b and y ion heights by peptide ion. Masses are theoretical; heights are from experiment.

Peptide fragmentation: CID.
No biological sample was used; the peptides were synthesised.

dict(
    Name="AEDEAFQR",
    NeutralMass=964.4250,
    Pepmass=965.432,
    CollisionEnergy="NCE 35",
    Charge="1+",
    peaks=[(303.1775, 1, "y2"), (316.1139, 2, "b3"), (445.1565, 1, "b4"), (450.2459, 2, "y3"), (516.1936, 2, "b5"), (521.2831, 32, "y4"), (650.3256, 100, "y5"), (663.2620, 2, "b6"), (765.3526, 39, "y6"), (791.3206, 1, "b7"), (894.3952, 1, "y7")]
)

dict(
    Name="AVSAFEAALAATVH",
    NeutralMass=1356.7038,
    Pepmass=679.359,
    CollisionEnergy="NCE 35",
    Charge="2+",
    peaks=[(255.1452, 6, "y2"), (258.1448, 1, "b3"), (329.1819, 3, "b4"), (356.1928, 55, "y3"), (377.2163, 2, "y8(2+)"), (427.2299, 94, "y4"), (476.2504, 10, "b5"), (498.2671, 86, "y5"), (594.3064, 9, "y12(2+)"), (605.2930, 17, "b6"), (611.3511, 36, "y6"), (643.8406, 2, "y13(2+)"), (682.3882, 1, "y7"), (747.3672, 24, "b8"), (753.4254, 31, "y8"), (860.4512, 69, "b9"), (882.4680, 26, "y9"), (931.4883, 100, "b10"), (1002.5255, 75, "b11"), (1029.5364, 26, "y10"), (1100.5735, 5, "y11"), (1103.5731, 4, "b12"), (1187.6055, 19, "y12"), (1202.6416, 5, "b13")]
)

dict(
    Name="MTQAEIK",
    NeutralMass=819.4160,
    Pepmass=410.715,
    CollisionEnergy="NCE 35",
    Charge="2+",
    peaks=[(147.1128, 7, "y1"), (233.0954, 41, "b2"), (260.1969, 17, "y2"), (294.6712, 6, "y5(2+)"), (345.1951, 7, "y6(2+)"), (361.1540, 5, "b3"), (389.2395, 15, "y3"), (432.1911, 4, "b4"), (460.2766, 31, "y4"), (561.2337, 12, "b5"), (588.3351, 100, "y5"), (674.3178, 18, "b6"), (689.3828, 62, "y6")]
)

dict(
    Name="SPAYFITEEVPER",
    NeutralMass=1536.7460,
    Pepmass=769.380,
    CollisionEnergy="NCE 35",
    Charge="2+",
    peaks=[(256.1292, 7, "b3"), (304.1616, 2, "y2"), (401.2143, 100, "y3"), (419.1925, 13, "b4"), (430.2114, 1, "y7(2+)"), (486.7535, 1, "y8(2+)"), (500.2827, 33, "y4"), (560.2877, 1, "y9(2+)"), (566.2609, 20, "b5"), (629.3253, 27, "y5"), (641.8193, 1, "y10(2+)"), (677.3379, 2, "y11(2+)"), (679.3450, 35, "b6"), (725.8643, 4, "y12(2+)"), (758.3679, 22, "y6"), (780.3926, 4, "b7"), (859.4156, 71, "y7"), (909.4352, 12, "b8"), (972.4996, 52, "y8"), (1038.4779, 31, "b9"), (1119.5681, 74, "y9"), (1137.5463, 82, "b10"), (1234.5990, 1, "b11"), (1282.6313, 15, "y10"), (1353.6685, 6, "y11"), (1363.6416, 3, "b12"), (1450.7213, 1, "y12")]
)

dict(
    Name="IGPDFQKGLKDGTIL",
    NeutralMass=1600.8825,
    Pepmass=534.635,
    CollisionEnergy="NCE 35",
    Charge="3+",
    peaks=[(171.1128, 1, "b2"), (245.1860, 1, "y2"), (268.1656, 1, "b3"), (346.2336, 1, "y3"), (380.2342, 1, "y7(2+)"), (383.1925, 2, "b4"), (393.7109, 1, "b7(2+)"), (403.2551, 1, "y4"), (408.7449, 1, "y8(2+)"), (422.2216, 1, "b8(2+)"), (472.7924, 1, "y9(2+)"), (518.2820, 1, "y5"), (542.8111, 1, "b10(2+)"), (600.3246, 1, "b11(2+)"), (610.3559, 6, "y11(2+)"), (628.8353, 1, "b12(2+)"), (646.3770, 2, "y6"), (658.3195, 1, "b6"), (667.8694, 1, "y12(2+)"), (679.3591, 17, "b13(2+)"), (716.3958, 44, "y13(2+)"), (735.9012, 100, "b14(2+)"), (744.9065, 43, "y14(2+)"), (759.4611, 1, "y7"), (786.4145, 1, "b7"), (816.4825, 1, "y8"), (843.4359, 1, "b8"), (956.5200, 2, "b9"), (1072.6361, 1, "y10"), (1084.6150, 1, "b10"), (1199.6418, 1, "b11"), (1357.7111, 1, "b13")]
)

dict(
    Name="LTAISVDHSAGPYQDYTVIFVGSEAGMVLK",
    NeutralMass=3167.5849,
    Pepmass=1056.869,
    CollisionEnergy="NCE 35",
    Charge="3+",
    peaks=[(359.2653, 7, "y3"), (374.2071, 3, "y7(2+)"), (399.2602, 1, "b4"), (417.7231, 1, "y8(2+)"), (446.2339, 1, "y9(2+)"), (486.2922, 1, "b5"), (490.3058, 16, "y4"), (498.2614, 1, "b10(2+)"), (547.3272, 16, "y5"), (569.3022, 1, "y11(2+)"), (585.3607, 3, "b6"), (618.3643, 22, "y6"), (625.8443, 1, "y12(2+)"), (656.8303, 1, "b13(2+)"), (700.3876, 3, "b7"), (747.4069, 16, "y7"), (778.3730, 5, "b15(2+)"), (834.4390, 56, "y8"), (837.4465, 3, "b8"), (864.9475, 1, "y16(2+)"), (891.4604, 100, "y9"), (910.4285, 16, "b17(2+)"), (924.4785, 8, "b9"), (928.9767, 1, "y17(2+)"), (959.9627, 34, "b18(2+)"), (990.5289, 45, "y10"), (995.5156, 16, "b10"), (1010.5084, 11, "y18(2+)"), (1016.5048, 35, "b19(2+)"), (1087.5455, 2, "y20(2+)"), (1090.0389, 9, "b20(2+)"), (1123.0641, 2, "y21(2+)"), (1137.5973, 40, "y11"), (1139.5731, 59, "b21(2+)"), (1211.5999, 14, "b23(2+)"), (1250.6813, 34, "y12"), (1292.6230, 5, "y24(2+)"), (1312.6532, 13, "b13"), (1340.1505, 16, "b26(2+)"), (1342.1572, 3, "y25(2+)"), (1349.7498, 7, "y13"), (1442.2153, 3, "y27(2+)"), (1450.7974, 3, "y14"), (1477.7339, 1, "y28(2+)"), (1511.7469, 24, "b29(2+)"), (1528.2577, 1, "y29(2+)"), (1555.7388, 1, "b15"), (1718.8020, 2, "b16"), (1819.8497, 1, "b17"), (1918.9181, 2, "b18")]
)

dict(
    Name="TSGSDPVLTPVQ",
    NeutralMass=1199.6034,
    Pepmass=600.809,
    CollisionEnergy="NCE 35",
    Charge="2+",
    peaks=[(189.0870, 1, "b2"), (246.1084, 7, "b3"), (246.1448, 7, "y2"), (333.1405, 1, "b4"), (343.1976, 55, "y3"), (444.2453, 100, "y4"), (448.1674, 14, "b5"), (545.2202, 4, "b6"), (557.3293, 32, "y5"), (644.2886, 39, "b7"), (656.3978, 2, "y6"), (753.4505, 12, "y7"), (757.3727, 83, "b8"), (858.4203, 56, "b9"), (868.4775, 2, "y8"), (955.4731, 8, "b10"), (955.5095, 8, "y9"), (1012.5309, 1, "y10"), (1054.5415, 64, "b11")]
)

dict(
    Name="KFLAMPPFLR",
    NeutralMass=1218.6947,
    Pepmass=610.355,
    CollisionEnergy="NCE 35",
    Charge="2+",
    peaks=[(175.1190, 2, "y1"), (276.1707, 7, "b2"), (288.2030, 3, "y2"), (296.1698, 1, "b5(2+)"), (315.1921, 3, "y5(2+)"), (389.2547, 8, "b3"), (393.2226, 6, "b7(2+)"), (416.2309, 5, "y7(2+)"), (435.2714, 5, "y3"), (460.2918, 17, "b4"), (466.7568, 17, "b8(2+)"), (472.7729, 11, "y8(2+)"), (523.2988, 8, "b9(2+)"), (532.3242, 18, "y4"), (546.3071, 20, "y9(2+)"), (591.3323, 100, "b5"), (629.3770, 98, "y5"), (688.3851, 3, "b6"), (760.4174, 37, "y6"), (785.4379, 5, "b7"), (831.4545, 36, "y7"), (932.5063, 3, "b8"), (944.5386, 37, "y8"), (1045.5903, 6, "b9"), (1091.6071, 35, "y9")]
)

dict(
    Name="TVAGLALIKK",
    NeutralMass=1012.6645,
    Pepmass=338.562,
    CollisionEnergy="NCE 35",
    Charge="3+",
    peaks=[(138.1075, 1, "y2(2+)"), (147.1128, 2, "y1"), (194.6496, 1, "y3(2+)"), (201.1234, 44, "b2"), (251.1916, 1, "y4(2+)"), (272.1605, 2, "b3"), (275.2078, 1, "y2"), (286.7101, 1, "y5(2+)"), (343.2522, 1, "y6(2+)"), (371.7629, 11, "y7(2+)"), (388.2918, 2, "y3"), (407.2815, 100, "y8(2+)"), (434.2867, 1, "b9(2+)"), (442.2660, 1, "b5"), (456.8157, 11, "y9(2+)"), (501.3759, 2, "y4"), (513.3031, 1, "b6"), (572.4130, 2, "y5"), (626.3872, 1, "b7"), (685.4971, 1, "y6"), (739.4713, 1, "b8"), (742.5186, 1, "y7"), (813.5557, 1, "y8")]
)

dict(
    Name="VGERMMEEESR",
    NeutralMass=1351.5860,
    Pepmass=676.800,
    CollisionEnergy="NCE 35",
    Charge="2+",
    peaks=[(262.1510, 60, "y2"), (286.1397, 2, "b3"), (287.1443, 1, "b5(2+)"), (325.1430, 1, "y5(2+)"), (352.6646, 1, "b6(2+)"), (390.6633, 1, "y6(2+)"), (391.1936, 18, "y3"), (417.1859, 1, "b7(2+)"), (442.2408, 9, "b4"), (456.1835, 1, "y7(2+)"), (481.7072, 1, "b8(2+)"), (520.2361, 35, "y4"), (534.2341, 41, "y8(2+)"), (546.2285, 2, "b9(2+)"), (573.2814, 4, "b5"), (589.7444, 2, "b10(2+)"), (598.7554, 5, "y9(2+)"), (627.2661, 2, "y10(2+)"), (649.2787, 12, "y5"), (704.3218, 8, "b6"), (780.3193, 16, "y6"), (833.3644, 42, "b7"), (911.3597, 29, "y7"), (962.4070, 40, "b8"), (1067.4608, 1, "y8"), (1091.4496, 100, "b9"), (1178.4817, 10, "b10"), (1196.5034, 6, "y9")]
)